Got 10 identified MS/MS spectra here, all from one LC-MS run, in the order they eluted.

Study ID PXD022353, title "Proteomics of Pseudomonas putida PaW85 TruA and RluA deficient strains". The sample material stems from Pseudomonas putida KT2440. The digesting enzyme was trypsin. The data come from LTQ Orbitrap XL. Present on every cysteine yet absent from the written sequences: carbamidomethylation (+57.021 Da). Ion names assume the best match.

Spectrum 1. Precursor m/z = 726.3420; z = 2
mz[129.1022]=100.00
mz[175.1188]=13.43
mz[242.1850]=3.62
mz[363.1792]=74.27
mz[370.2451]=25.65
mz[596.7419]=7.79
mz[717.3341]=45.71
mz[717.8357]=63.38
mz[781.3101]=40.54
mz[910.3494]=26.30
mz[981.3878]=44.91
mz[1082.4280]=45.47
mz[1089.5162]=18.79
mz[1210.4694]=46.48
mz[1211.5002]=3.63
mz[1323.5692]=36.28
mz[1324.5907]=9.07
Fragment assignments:
y3	363.1792
precursor-NH3++	717.8357
precursor-H2O++	717.3341
y10	1082.4280
y9	981.3878
y7	781.3101
y12	1323.5692
y8	910.3494
b3	370.2451
b10	1089.5162
y1	175.1188
y11-H2O++	596.7419
b2	242.1850
Plausible peptides:
#1 KLQTAESSEDGMR	0.99
Share of listed intensity explained: 74% | Order not shown by the fragments: S7-D10, G11-M12

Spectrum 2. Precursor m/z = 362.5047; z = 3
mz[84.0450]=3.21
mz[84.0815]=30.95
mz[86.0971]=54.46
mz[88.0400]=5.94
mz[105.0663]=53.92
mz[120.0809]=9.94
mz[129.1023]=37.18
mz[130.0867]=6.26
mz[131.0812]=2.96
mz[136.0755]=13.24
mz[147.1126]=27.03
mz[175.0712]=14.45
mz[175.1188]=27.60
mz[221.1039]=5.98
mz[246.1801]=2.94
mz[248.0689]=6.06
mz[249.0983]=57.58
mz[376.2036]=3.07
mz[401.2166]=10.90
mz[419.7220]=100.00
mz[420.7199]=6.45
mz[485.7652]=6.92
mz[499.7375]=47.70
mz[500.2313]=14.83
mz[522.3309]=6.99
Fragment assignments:
y6++	419.7220
imm(L/I)	86.0971
y7++	499.7375
y1	175.1188
imm(F)	120.0809
b2	248.0689
y5++	376.2036
Plausible peptides:
#1 SCSCLFRR	0.98
Share of listed intensity explained: 45% | Order not shown by the fragments: C4-R7

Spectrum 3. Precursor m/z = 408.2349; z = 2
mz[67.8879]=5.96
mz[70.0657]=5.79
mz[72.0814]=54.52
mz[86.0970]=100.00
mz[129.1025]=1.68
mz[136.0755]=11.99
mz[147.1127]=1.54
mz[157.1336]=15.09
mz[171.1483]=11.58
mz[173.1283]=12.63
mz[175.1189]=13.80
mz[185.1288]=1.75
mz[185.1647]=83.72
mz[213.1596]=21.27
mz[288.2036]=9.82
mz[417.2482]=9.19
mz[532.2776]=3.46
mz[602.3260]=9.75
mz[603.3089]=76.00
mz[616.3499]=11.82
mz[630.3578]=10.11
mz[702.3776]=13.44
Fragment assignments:
imm(L/I)	86.0970
a2	185.1647
y5	603.3089
imm(V)	72.0814
b2	213.1596
y1	175.1189
y6	702.3776
y2	288.2036
y3	417.2482
y4	532.2776
Plausible peptides:
#1 LVADELR	0.90
#2 IVADIER	0.10
More than one peptide fits the precursor and some of the fragments.
Share of listed intensity explained: 79% | Order not shown by the fragments: none

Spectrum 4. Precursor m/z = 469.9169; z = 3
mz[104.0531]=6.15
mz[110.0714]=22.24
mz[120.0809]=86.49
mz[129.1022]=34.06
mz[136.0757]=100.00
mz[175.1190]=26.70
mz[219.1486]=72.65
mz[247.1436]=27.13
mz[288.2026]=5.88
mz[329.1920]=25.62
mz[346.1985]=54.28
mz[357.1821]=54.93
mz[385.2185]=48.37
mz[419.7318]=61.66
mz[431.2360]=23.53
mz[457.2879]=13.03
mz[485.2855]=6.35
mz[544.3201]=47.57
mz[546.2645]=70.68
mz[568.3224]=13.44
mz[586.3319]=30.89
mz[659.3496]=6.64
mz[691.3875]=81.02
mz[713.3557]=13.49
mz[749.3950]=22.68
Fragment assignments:
imm(Y)	136.0757
y5	546.2645
b6	586.3319
y1	175.1190
b3	329.1920
y4	431.2360
b7	749.3950
b6-H2O	568.3224
a5	457.2879
y6	659.3496
b5	485.2855
Plausible peptides:
#1 RATGVTYIDAQGR	0.99
Share of listed intensity explained: 36% | Order not shown by the fragments: R1-T3, G4-V5, A10-G12

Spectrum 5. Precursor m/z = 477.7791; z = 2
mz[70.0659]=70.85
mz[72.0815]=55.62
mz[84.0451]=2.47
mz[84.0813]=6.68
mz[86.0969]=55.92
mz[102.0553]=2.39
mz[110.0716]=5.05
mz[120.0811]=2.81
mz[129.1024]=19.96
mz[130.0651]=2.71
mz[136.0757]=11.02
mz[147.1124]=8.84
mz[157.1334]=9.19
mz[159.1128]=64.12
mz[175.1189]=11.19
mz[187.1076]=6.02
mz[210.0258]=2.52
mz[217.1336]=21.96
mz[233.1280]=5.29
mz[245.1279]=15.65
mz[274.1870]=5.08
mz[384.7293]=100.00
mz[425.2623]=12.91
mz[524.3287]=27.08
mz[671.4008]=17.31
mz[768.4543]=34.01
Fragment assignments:
y6++	384.7293
imm(P)	70.0659
a2	159.1128
imm(L/I)	86.0969
imm(V)	72.0815
y6	768.4543
y4	524.3287
PF-CO internal	217.1336
y5	671.4008
PF internal	245.1279
y3	425.2623
y1	175.1189
b2	187.1076
imm(H)	110.0716
imm(F)	120.0811
Plausible peptides:
#1 SVPFVHLR	0.99
Share of listed intensity explained: 87% | Order not shown by the fragments: S1-V2, H6-L7

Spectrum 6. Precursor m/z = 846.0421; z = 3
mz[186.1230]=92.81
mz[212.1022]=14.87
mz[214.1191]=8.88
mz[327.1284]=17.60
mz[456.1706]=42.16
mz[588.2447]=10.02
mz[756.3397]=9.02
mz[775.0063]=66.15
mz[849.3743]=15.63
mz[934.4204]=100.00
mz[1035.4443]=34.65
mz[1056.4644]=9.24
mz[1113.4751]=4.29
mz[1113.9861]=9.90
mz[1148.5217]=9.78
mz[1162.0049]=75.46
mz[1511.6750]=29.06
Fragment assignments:
y16++	934.4204
a2	186.1230
y20++	1162.0049
y20+++	775.0063
PNDE internal	456.1706
y8	1035.4443
y12	1511.6750
PND internal	327.1284
y7	849.3743
PN internal	212.1022
y19++ M+1	1113.9861
y9	1148.5217
y18++	1056.4644
y12++	756.3397
b2	214.1191
y19++	1113.4751
Plausible peptides:
#1 NVPNDEPGMAPHEIWSNESQER	0.90
Share of listed intensity explained: 98% | Order not shown by the fragments: N1-V2, D5-E6, P7-A10, P11-E13, S16-R22

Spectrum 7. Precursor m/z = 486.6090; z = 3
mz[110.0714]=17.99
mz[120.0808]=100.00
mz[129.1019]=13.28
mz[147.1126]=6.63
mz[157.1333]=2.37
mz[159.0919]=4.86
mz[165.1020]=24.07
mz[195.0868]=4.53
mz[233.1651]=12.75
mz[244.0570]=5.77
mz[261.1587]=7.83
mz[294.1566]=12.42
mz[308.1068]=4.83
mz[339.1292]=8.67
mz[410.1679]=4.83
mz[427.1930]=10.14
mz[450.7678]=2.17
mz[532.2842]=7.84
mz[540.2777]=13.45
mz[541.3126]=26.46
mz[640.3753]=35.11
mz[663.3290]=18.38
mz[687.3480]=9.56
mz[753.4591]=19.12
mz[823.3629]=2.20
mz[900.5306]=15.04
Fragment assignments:
imm(F)	120.0808
y6	640.3753
y5	541.3126
y7	753.4591
imm(H)	110.0714
y8	900.5306
b6-H2O	540.2777
y1-H2O	129.1019
IF-CO internal	233.1651
VGH internal	294.1566
b5-H2O	427.1930
b7-H2O	687.3480
IF internal	261.1587
y1	147.1126
GH internal	195.0868
y8++	450.7678
Plausible peptides:
#1 QSGTAIFLVGHVTK	0.90
Share of listed intensity explained: 79% | Order not shown by the fragments: Q1-I6, G10-T13

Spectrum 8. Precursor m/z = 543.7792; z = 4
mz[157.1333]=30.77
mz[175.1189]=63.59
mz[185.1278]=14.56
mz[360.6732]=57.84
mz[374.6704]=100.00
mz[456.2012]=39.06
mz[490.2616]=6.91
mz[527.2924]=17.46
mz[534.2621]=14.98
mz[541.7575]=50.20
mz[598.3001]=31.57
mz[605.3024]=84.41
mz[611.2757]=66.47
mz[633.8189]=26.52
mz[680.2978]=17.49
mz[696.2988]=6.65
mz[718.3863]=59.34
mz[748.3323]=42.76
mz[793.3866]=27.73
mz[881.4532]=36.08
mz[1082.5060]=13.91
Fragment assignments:
y11++	541.7575
y18-H2O++	881.4532
y12++	598.3001
b8	793.3866
y13++	633.8189
b7	680.2978
y11	1082.5060
y6	490.2616
Plausible peptides:
#1 TPHGTDALLAIADDYKGGGATK	0.90
Share of listed intensity explained: 26% | Order not shown by the fragments: T1-A7, A12-K16, G17-K22
Probable second peptide in the scan: RCFFHYIAFPDR (3+), giving y1 175.1189, y4 534.2621, y5 605.3024, b4 611.2757, y6 718.3863, b5 748.3323

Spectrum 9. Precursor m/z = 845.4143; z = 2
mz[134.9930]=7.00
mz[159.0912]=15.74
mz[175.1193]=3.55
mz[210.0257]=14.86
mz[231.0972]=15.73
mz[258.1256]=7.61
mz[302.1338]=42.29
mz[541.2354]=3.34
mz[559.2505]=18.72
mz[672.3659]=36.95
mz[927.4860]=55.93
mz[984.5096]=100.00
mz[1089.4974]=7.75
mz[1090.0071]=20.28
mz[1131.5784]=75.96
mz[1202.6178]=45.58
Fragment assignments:
y10	984.5096
y11	1131.5784
y9	927.4860
y12	1202.6178
b3	302.1338
y6	672.3659
b5	559.2505
imm(W)	159.0912
b2	231.0972
AW internal	258.1256
y1	175.1193
b5-H2O	541.2354
Plausible peptides:
#1 TEAWAFGPSAPGTELR	0.99
Share of listed intensity explained: 89% | Order not shown by the fragments: T1-E2, P8-A10, P11-L15

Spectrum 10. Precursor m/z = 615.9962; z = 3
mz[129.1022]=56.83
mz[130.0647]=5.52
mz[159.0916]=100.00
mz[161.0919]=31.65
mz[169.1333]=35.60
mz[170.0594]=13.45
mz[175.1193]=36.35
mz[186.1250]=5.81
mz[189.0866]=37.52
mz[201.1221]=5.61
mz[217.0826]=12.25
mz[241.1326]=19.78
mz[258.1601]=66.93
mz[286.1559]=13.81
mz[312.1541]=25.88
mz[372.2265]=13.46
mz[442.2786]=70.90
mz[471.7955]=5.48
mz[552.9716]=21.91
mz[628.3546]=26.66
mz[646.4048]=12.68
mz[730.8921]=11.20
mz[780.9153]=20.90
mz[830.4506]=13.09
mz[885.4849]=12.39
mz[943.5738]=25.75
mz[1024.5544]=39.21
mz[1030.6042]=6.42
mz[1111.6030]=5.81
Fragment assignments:
imm(W)	159.0916
y4	442.2786
a2	258.1601
y9	1024.5544
y1	175.1193
y5	628.3546
y14++	780.9153
b2	286.1559
y15++	830.4506
y10	1111.6030
Plausible peptides:
#1 WVLAQHSPAEVWPVAR	0.90
Share of listed intensity explained: 52% | Order not shown by the fragments: L3-H6, P8-V11, P13-A15